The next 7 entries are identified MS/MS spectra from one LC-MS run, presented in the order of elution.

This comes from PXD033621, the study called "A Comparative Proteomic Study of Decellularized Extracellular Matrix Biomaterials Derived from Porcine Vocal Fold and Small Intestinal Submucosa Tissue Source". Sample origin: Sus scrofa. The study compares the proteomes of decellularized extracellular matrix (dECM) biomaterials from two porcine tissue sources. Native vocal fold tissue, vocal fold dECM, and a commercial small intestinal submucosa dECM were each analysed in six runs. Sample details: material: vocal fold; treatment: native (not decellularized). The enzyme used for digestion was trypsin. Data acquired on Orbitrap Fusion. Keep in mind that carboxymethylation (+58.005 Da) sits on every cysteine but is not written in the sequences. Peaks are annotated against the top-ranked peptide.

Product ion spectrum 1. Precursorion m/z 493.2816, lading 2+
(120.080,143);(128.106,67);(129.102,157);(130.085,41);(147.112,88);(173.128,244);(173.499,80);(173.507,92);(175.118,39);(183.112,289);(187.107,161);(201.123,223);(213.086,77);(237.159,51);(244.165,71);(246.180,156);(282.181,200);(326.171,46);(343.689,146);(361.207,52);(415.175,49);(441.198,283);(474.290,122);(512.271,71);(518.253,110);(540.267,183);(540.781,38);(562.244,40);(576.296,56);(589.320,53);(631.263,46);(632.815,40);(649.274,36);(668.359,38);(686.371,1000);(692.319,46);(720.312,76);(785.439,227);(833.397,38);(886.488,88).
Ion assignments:
  147.112 y1
  246.180 y2
  361.207 y3
  474.290 y4
  589.320 y5
  686.371 y6
  343.689 y6^2
  785.439 y7
  886.488 y8
  201.123 b2
  512.271 b5
  129.102 y1-H2O
  130.085 y1-NH3
  668.359 y6-H2O
  183.112 b2-H2O
  282.181 b3-H2O
  173.128 a2
  213.086 int(PD)
  326.171 int(PDI)
  441.198 int(PDID)
  540.267 int(PDIDV)
Candidates, best first:
1. VTVPDIDVK (confident)
Matched intensity: 75%

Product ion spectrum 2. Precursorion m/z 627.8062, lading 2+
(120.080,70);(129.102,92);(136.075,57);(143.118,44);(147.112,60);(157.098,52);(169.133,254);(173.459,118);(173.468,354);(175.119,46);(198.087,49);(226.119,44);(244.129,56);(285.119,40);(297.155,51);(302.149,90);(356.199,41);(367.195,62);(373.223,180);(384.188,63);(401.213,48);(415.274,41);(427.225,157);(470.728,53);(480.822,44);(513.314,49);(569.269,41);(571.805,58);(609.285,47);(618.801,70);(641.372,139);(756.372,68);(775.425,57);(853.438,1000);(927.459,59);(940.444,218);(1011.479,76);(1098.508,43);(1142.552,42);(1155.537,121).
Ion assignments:
  147.112 y1
  609.285 y5
  756.372 y6
  940.444 y8
  470.728 y8^2
  1011.479 y9
  1098.508 y10
  1155.537 y11
  157.098 b2
  244.129 b3
  569.269 y11-H2O^2
  226.119 b3-H2O
  297.155 b4-H2O
  384.188 b5-H2O
  129.102 a2
  618.801 parent-H2O^2
  120.080 imm(F)
Candidates, best first:
1. VGSASPFSTCLK (confident)
Matched intensity: 29%

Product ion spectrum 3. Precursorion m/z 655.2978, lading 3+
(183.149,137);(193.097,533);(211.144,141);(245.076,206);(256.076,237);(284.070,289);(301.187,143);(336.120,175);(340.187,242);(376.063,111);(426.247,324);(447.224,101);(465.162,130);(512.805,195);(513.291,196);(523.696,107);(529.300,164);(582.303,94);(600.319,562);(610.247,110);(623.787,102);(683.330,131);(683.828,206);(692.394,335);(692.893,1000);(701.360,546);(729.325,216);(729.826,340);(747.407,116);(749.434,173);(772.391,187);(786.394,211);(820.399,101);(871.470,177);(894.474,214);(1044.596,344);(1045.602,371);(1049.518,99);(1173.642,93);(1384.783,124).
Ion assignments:
  426.247 y4
  600.319 y6
  701.360 y7
  772.391 y8
  447.224 b4
  582.303 y6-H2O
  729.325 b6-H2O
Candidates, best first:
1. IGFEWNEDGGSATSSPGPR (fairly confident)
Matched intensity: 22%

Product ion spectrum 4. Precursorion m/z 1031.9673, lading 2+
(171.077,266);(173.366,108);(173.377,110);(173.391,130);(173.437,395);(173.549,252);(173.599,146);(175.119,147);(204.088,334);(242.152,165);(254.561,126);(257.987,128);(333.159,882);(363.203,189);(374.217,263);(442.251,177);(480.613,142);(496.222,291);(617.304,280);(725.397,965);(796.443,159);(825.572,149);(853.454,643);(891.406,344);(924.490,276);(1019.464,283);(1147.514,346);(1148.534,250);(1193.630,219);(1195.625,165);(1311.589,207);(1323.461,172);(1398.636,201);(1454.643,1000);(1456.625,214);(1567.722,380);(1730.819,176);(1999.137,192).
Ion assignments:
  175.119 y1
  374.217 y3
  617.304 y5
  891.406 y7
  1019.464 y8
  1147.514 y9
  1454.643 y12
  1567.722 y13
  333.159 b3
  496.222 b4
Candidates, best first:
1. NAFYIGSYQQCINEAQR (confident)
Matched intensity: 39%

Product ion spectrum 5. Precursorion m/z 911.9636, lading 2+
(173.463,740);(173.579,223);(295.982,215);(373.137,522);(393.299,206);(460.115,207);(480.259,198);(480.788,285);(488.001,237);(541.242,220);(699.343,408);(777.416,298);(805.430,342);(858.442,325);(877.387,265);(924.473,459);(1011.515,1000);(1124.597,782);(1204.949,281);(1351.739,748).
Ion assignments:
  777.416 y8
  924.473 y9
  1011.515 y10
  1124.597 y11
  1351.739 y13
  373.137 b3
  699.343 b6
Candidates, best first:
1. DEQVNLLSFTGSTQVGK (fairly confident)
Matched intensity: 53%

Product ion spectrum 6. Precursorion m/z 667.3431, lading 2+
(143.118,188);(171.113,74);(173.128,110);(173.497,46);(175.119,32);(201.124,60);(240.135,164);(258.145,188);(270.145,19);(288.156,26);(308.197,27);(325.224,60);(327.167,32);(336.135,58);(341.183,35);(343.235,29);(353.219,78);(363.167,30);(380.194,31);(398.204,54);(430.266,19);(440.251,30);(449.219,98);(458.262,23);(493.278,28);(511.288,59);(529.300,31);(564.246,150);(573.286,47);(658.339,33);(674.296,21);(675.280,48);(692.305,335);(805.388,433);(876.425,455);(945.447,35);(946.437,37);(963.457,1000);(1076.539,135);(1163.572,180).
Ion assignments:
  175.119 y1
  336.135 y2
  449.219 y3
  564.246 y4
  692.305 y5
  805.388 y6
  876.425 y7
  963.457 y8
  1076.539 y9
  1163.572 y10
  171.113 b2
  258.145 b3
  458.262 b5
  529.300 b6
  674.296 y5-H2O
  675.280 y5-NH3
  945.447 y8-H2O
  946.437 y8-NH3
  573.286 y10-H2O^2
  240.135 b3-H2O
  353.219 b4-H2O
  440.251 b5-H2O
  511.288 b6-H2O
  143.118 a2
  430.266 a5
  658.339 parent-H2O^2
  173.128 int(LS-CO)
  201.124 int(LS)
  270.145 int(SLS-H2O)
  288.156 int(SLS)
Candidates, best first:
1. GLSLSALQDLCR (confident)
Matched intensity: 92%

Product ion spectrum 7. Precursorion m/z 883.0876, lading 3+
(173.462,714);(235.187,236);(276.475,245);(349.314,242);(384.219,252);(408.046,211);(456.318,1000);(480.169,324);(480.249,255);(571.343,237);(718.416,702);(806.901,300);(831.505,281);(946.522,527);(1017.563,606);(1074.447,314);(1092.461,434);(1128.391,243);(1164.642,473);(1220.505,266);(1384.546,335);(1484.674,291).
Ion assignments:
  456.318 y4
  571.343 y5
  718.416 y6
  831.505 y7
  946.522 y8
  1017.563 y9
  1164.642 y10
  1092.461 b11
  1384.546 b13
  1074.447 b11-H2O
Candidates, best first:
1. TVGM[Oxidation]VAGDEESYEVFADLFDPVIK (fairly confident)
Matched intensity: 58%